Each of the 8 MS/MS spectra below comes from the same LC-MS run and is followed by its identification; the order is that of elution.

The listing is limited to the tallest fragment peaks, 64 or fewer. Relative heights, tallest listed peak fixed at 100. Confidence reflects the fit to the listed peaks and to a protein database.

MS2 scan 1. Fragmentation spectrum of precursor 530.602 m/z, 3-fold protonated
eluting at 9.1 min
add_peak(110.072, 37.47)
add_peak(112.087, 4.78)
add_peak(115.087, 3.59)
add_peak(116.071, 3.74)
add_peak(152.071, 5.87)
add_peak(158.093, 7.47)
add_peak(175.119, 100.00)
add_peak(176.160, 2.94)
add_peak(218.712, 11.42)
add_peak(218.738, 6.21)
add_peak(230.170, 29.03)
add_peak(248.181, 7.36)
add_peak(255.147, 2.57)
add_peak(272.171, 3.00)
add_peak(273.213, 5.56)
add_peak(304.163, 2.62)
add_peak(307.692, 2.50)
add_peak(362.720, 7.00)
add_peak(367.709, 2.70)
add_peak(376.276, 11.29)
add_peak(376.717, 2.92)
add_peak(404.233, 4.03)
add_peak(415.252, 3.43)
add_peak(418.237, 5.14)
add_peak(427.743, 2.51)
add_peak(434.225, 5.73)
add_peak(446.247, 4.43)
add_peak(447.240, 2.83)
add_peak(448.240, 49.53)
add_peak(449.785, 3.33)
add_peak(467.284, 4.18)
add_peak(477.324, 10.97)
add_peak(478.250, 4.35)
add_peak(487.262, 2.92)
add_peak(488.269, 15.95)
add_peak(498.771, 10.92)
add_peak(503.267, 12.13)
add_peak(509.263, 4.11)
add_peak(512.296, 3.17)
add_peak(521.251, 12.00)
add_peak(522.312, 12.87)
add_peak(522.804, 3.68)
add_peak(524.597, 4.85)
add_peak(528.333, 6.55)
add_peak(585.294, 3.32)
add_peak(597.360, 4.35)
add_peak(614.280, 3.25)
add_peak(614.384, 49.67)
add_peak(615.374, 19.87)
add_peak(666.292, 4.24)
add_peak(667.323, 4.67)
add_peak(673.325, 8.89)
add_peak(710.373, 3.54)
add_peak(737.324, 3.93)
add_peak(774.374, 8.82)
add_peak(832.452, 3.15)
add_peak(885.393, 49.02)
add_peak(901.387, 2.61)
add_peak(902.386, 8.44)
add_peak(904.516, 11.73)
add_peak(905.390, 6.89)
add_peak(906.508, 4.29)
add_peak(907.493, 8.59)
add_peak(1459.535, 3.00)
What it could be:
1) (+229.16)-QGLSHTADM(+15.99)QTR (confidence 99%)
Mods: a TMT 6/10/11-plex tag on the N-terminus and oxidation on M9; Cleavages seen: 8 of 11
Fragment matches: H immonium 110.07, R-NH3 immonium 112.09, y1-NH3+ 158.09, y1+ 175.12, intact tag 230.17, b5-H2O++ 367.71, b5++ 376.72, y3+ 404.23, b2+ 415.25, b6-H2O++ 418.24, y4-CH4SO+ 487.26, precursor-H2O+++ 524.60, b3+ 528.33, b4-H2O+ 597.36, b4+ 615.37, y5+ 666.29, y6-CH4SO+ 673.33, y6+ 737.32, y7-CH4SO+ 774.37, b7-H2O+ 906.51, b7-NH3+ 907.49

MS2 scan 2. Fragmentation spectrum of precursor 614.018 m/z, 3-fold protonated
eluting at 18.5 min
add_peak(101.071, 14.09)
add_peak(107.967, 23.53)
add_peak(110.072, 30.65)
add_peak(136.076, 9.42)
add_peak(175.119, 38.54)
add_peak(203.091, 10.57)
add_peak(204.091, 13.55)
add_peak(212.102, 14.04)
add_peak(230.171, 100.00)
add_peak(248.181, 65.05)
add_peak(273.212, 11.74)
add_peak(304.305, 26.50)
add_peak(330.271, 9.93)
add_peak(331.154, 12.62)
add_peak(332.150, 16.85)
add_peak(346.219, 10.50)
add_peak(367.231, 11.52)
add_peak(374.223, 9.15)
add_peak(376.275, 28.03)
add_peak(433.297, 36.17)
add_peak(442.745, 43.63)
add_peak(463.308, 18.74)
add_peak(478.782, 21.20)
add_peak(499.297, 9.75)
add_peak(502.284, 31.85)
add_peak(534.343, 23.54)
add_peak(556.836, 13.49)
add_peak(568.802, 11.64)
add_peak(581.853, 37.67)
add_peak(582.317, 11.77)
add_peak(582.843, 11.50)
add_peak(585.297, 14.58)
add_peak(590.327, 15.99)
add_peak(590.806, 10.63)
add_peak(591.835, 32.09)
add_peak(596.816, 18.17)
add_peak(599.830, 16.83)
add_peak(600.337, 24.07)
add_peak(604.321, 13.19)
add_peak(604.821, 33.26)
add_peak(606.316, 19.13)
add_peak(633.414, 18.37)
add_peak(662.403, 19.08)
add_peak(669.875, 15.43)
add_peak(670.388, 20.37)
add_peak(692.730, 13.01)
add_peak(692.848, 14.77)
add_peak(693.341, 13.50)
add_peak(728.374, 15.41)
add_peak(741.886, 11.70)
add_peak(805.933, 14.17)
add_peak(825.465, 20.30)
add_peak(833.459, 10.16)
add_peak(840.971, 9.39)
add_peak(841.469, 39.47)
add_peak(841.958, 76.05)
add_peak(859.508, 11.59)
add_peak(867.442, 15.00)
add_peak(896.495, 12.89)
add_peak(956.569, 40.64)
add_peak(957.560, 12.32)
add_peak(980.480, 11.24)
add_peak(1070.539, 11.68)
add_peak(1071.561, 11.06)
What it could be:
1) (+229.16)-GSQPERPPEAVSK(+229.16) (confidence 98%)
Mods: a TMT 6/10/11-plex tag on the N-terminus and a TMT 6/10/11-plex tag on K13; Cleavages seen: 8 of 12; Protein match: Nuclear speckle splicing regulatory protein 1 (Nsrp1, Q4FZU3); Location: 499-511
Fragment matches: Q immonium 101.07, intact tag 230.17, b2+ 374.22, y1+ 376.28, b6++ 442.75, y2+ 463.31, y7++ 478.78, b3+ 502.28, y8++ 556.84, b4-NH3+ 582.32, b9++ 604.32, y4+ 633.41, y10++ 669.88, b5+ 728.37, y6+ 859.51, b6-NH3+ 867.44, y7+ 956.57

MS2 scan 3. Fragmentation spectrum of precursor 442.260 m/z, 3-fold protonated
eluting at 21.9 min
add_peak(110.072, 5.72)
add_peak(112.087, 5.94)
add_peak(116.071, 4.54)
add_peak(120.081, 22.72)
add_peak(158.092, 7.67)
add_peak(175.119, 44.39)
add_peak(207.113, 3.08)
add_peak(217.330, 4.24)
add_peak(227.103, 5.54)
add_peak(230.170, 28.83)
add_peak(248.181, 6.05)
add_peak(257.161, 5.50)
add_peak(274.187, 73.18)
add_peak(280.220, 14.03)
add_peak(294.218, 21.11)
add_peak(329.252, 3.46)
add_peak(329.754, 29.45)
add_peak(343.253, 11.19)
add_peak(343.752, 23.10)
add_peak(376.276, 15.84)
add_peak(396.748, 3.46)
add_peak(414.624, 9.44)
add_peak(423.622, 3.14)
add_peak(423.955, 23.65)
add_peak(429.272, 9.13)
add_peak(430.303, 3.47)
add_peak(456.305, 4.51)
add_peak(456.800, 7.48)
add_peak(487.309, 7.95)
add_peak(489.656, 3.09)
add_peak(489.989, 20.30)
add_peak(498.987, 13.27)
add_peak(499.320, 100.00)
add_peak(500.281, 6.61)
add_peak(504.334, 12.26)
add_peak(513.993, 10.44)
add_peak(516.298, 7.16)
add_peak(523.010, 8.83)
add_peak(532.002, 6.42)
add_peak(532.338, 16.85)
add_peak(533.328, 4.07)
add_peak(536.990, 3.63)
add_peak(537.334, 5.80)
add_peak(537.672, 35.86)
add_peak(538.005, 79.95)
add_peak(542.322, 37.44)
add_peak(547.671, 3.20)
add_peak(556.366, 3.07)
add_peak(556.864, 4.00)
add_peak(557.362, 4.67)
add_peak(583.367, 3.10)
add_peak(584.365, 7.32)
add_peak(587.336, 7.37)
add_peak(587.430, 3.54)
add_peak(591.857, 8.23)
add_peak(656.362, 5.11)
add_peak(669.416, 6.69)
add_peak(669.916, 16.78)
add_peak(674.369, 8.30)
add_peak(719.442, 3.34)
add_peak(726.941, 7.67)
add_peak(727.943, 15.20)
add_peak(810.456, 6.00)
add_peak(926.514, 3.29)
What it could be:
1) (+229.16)-QTGASFQK(+229.16) (confidence 90%)
Mods: a TMT 6/10/11-plex tag on the N-terminus and a TMT 6/10/11-plex tag on K8; Cleavages seen: 5 of 7
Fragment matches: F immonium 120.08, intact tag 230.17, y1+ 376.28, y2-NH3+ 487.31, y2+ 504.33, b3+ 516.30, b4+ 587.34, b5-H2O+ 656.36, b5+ 674.37

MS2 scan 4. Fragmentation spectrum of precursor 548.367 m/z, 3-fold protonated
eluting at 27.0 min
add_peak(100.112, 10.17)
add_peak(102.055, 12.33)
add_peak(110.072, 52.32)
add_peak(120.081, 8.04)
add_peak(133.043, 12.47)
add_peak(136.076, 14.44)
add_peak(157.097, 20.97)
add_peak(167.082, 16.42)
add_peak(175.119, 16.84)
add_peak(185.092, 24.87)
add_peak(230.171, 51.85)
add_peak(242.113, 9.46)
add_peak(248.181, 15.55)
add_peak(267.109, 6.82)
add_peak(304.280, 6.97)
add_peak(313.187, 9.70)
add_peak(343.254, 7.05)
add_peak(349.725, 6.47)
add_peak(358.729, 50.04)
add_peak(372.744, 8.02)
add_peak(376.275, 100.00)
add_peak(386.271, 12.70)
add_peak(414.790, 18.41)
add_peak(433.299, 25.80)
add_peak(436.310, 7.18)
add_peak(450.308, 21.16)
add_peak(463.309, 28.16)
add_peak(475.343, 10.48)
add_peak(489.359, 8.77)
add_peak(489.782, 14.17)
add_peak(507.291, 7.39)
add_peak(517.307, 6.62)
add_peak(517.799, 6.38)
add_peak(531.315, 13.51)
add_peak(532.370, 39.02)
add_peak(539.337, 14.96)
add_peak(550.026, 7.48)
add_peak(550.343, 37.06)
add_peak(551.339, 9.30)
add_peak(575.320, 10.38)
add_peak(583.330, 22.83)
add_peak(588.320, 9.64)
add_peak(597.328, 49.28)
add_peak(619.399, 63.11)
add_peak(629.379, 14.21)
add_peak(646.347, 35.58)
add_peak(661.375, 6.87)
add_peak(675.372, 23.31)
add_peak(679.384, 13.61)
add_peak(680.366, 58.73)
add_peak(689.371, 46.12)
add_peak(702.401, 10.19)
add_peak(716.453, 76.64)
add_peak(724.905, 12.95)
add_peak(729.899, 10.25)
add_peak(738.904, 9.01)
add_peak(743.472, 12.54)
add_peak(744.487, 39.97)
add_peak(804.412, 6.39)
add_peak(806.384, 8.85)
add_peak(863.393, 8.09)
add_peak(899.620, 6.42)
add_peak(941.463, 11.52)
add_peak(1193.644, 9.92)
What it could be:
1) (+229.16)-K(+229.16)VAAAPGTLK(+229.16) (confidence 90%)
Mods: a TMT 6/10/11-plex tag on the N-terminus, a TMT 6/10/11-plex tag on K1 and a TMT 6/10/11-plex tag on K10; Cleavages seen: 4 of 9
Fragment matches: intact tag 230.17, y5++ 372.74, y1+ 376.28, b4++ 414.79, b5++ 450.31, y2+ 489.36, y5+ 744.49, b5+ 899.62
Probable second peptide in the scan: (+229.16)-RPPTAPENTPSVPSGVK(+229.16), 4+, precursor 548.82. Ions: y2+ 475.34, y3+ 532.37, y4+ 619.40, y5+ 716.45, b9+ 1193.64

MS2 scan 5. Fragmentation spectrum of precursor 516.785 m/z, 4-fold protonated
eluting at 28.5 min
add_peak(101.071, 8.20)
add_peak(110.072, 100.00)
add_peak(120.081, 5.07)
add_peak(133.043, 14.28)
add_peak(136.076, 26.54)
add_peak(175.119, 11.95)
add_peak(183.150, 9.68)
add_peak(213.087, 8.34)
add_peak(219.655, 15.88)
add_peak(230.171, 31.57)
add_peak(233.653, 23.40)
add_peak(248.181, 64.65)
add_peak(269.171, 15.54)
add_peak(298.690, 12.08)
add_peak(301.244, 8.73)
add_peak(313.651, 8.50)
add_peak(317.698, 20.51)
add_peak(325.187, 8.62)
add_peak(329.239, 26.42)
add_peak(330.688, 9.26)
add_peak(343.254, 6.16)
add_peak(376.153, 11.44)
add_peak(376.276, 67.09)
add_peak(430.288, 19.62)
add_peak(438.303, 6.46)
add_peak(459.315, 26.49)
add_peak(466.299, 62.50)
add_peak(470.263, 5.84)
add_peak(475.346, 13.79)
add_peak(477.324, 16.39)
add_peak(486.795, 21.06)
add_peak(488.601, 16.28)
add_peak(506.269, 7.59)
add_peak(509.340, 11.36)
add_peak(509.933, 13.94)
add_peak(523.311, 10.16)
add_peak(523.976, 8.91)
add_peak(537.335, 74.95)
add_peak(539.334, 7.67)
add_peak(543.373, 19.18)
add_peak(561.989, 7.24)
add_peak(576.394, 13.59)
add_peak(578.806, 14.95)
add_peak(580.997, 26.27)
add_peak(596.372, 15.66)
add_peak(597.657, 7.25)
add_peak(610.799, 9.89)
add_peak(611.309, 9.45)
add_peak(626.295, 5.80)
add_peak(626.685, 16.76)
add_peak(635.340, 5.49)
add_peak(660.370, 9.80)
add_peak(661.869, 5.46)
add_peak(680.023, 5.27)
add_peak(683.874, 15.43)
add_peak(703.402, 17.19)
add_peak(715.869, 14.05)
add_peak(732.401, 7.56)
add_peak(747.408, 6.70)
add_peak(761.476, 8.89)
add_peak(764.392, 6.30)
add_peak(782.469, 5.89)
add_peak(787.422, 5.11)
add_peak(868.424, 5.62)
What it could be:
1) (+229.16)-VHAPPINMESVHM(+15.99)K(+229.16) (confidence 99%)
Mods: a TMT 6/10/11-plex tag on the N-terminus, oxidation on M13 and a TMT 6/10/11-plex tag on K14; Cleavages seen: 8 of 13; Protein match: Coatomer subunit delta (Arcn1, Q66H80); Location: 264-277
Fragment matches: H immonium 110.07, intact tag 230.17, b2++ 233.65, b3++ 269.17, y3-CH4SO++ 298.69, a1+ 301.24, b4++ 317.70, internal PIN 325.19, b1+ 329.24, y3++ 330.69, y1+ 376.28, a2+ 438.30, y2-CH4SO+ 459.32, b2+ 466.30, a3+ 509.34, y11+++ 509.93, y2+ 523.31, b3+ 537.34, y8-CH4SO++ 578.81, y3-CH4SO+ 596.37, y8++ 610.80, y3+ 660.37, y10-CH4SO++ 683.87, y10++ 715.87, y11-CH4SO++ 732.40, y11++ 764.39, y5-CH4SO+ 782.47

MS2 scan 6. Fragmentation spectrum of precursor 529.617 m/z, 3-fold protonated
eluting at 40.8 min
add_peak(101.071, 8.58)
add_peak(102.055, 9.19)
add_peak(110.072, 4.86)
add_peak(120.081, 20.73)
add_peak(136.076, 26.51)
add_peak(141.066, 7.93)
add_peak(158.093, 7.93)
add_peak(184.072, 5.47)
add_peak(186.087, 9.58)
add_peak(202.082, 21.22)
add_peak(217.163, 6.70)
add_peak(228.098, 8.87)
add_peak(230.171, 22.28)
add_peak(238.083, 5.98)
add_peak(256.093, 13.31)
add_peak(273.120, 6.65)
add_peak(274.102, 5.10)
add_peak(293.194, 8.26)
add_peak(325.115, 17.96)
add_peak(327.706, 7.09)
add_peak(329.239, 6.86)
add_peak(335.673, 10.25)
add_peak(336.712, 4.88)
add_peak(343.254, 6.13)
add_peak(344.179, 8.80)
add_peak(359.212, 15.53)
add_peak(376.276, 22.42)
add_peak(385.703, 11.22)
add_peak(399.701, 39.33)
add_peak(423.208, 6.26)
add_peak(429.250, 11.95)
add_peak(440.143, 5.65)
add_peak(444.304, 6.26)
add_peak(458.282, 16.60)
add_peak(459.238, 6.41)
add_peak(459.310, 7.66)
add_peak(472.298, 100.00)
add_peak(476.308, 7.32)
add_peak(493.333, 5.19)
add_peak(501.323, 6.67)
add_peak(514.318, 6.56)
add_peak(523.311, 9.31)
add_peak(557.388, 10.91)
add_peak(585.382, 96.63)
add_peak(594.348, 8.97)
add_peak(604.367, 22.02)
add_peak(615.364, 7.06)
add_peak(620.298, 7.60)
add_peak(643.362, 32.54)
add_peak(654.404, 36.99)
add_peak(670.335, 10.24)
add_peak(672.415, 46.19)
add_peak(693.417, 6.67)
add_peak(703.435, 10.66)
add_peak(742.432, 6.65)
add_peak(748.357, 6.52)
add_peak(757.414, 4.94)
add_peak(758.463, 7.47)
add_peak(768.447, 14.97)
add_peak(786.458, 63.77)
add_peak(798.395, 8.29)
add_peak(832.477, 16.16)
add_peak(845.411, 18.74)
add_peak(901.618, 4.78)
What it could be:
1) (+229.16)-NLGEVPQC(+57.02)VWR (confidence 90%)
Mods: a TMT 6/10/11-plex tag on the N-terminus and carbamidomethylation on C8; Cleavages seen: 5 of 10
Fragment matches: Q immonium 101.07, E immonium 102.06, y1-NH3+ 158.09, intact tag 230.17, y6++ 423.21, b3+ 514.32, a4+ 615.36, y4+ 620.30, b4+ 643.36, b5+ 742.43, y5+ 748.36, y6+ 845.41

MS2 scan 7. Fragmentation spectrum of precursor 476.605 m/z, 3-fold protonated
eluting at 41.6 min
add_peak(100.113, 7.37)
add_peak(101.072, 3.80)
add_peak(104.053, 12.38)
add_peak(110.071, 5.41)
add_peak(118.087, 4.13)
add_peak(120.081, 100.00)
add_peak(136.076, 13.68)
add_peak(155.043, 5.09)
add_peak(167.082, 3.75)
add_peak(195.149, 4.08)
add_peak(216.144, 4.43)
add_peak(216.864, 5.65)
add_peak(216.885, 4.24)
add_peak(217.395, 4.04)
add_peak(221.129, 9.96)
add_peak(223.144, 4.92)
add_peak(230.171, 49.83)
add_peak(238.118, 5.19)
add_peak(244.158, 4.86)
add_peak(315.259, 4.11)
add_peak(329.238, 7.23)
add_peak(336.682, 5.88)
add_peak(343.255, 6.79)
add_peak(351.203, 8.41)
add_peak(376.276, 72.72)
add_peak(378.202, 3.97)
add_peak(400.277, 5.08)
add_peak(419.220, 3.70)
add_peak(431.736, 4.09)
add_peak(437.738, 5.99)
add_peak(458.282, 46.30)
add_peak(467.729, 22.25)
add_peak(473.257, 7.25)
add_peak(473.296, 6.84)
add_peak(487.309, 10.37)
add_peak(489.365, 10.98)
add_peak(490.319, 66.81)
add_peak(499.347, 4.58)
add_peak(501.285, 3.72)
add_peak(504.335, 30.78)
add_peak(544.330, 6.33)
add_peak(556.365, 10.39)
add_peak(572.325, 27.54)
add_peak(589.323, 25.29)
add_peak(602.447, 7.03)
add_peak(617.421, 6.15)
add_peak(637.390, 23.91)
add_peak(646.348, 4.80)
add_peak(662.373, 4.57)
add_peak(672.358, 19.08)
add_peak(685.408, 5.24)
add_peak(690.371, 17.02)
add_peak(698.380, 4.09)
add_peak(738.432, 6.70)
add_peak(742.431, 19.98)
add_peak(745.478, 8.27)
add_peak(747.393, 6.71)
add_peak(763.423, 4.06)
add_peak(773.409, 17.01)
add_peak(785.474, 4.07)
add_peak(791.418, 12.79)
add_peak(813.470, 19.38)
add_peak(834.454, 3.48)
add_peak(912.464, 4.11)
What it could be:
1) (+229.16)-IDMTTFNK(+229.16) (confidence 99%)
Mods: a TMT 6/10/11-plex tag on the N-terminus and a TMT 6/10/11-plex tag on K8; Cleavages seen: 7 of 7; Protein match: Protein delta homolog 1 (Dlk1, O70534); Location: 369-376
Fragment matches: M immonium 104.05, F immonium 120.08, intact tag 230.17, a1+ 315.26, b1+ 343.26, y1+ 376.28, b2+ 458.28, y2-NH3+ 473.30, y2+ 490.32, b3+ 589.32, y3+ 637.39, a4+ 662.37, b4-H2O+ 672.36, b4+ 690.37, y4+ 738.43, a5+ 763.42, b5-H2O+ 773.41, b5+ 791.42
Probable second peptide in the scan: (+229.16)-ENVLGALQK(+229.16), 3+, precursor 477.30. Ions: b2+ 473.26, y2+ 504.34, b3+ 572.33, y3+ 617.42, b4+ 685.41, b5+ 742.43, y5+ 745.48, b6+ 813.47

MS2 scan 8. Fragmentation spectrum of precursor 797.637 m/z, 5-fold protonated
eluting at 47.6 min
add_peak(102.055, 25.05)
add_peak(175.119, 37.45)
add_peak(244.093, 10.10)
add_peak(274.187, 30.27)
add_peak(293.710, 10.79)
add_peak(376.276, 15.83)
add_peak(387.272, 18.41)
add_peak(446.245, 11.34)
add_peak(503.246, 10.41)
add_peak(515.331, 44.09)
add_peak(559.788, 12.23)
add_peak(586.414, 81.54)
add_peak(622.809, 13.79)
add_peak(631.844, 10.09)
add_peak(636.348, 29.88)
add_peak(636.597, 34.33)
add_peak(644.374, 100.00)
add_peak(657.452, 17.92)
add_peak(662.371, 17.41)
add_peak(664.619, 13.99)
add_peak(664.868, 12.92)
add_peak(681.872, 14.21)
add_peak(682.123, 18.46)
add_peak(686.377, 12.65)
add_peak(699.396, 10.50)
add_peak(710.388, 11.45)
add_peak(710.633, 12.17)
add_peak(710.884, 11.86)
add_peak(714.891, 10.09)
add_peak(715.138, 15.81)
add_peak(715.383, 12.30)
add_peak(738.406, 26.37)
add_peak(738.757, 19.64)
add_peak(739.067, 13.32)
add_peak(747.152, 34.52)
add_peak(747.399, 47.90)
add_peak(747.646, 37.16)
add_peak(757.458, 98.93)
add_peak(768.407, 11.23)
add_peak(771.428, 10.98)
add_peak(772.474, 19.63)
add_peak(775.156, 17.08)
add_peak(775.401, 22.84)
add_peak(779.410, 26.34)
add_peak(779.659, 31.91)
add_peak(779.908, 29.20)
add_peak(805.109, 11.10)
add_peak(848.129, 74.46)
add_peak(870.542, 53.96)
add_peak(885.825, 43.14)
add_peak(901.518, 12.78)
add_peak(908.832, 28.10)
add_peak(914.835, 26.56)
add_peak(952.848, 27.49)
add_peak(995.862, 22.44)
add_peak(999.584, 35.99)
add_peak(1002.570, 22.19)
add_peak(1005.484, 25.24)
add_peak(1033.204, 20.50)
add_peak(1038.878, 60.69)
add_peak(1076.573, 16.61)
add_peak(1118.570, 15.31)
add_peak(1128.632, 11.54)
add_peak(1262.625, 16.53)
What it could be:
1) (+229.16)-TDK(+229.16)PRPEDK(+229.16)DDLDVTELSNEELLEQLVR (confidence 99%)
Mods: a TMT 6/10/11-plex tag on the N-terminus, a TMT 6/10/11-plex tag on K3 and a TMT 6/10/11-plex tag on K9; Cleavages seen: 18 of 27; Protein match: Lamina-associated polypeptide 2, isoform beta (Tmpo, Q62733); Location: 98-125
Fragment matches: E immonium 102.06, y1+ 175.12, internal NE 244.09, y2+ 274.19, y3+ 387.27, b2+ 446.25, y4+ 515.33, y5+ 644.37, b11+++ 662.37, b8++ 699.40, b13+++ 738.41, y6+ 757.46, b14+++ 771.43, b15+++ 805.11, b16+++ 848.13, y7+ 870.54, b17+++ 885.83, b18+++ 914.84, b19+++ 952.85, b20+++ 995.86, y8+ 999.58, b21+++ 1038.88, b22+++ 1076.57, y9+ 1128.63

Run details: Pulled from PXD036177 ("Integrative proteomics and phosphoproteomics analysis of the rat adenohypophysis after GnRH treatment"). The sample comes from Rattus norvegicus. Experimental condition: material: adenohypophysis; multiplexed conditions: negative control and GnRH (gonadorelin) treated. Enzyme: trypsin. How were the spectra acquired? On Q Exactive HF, using HCD.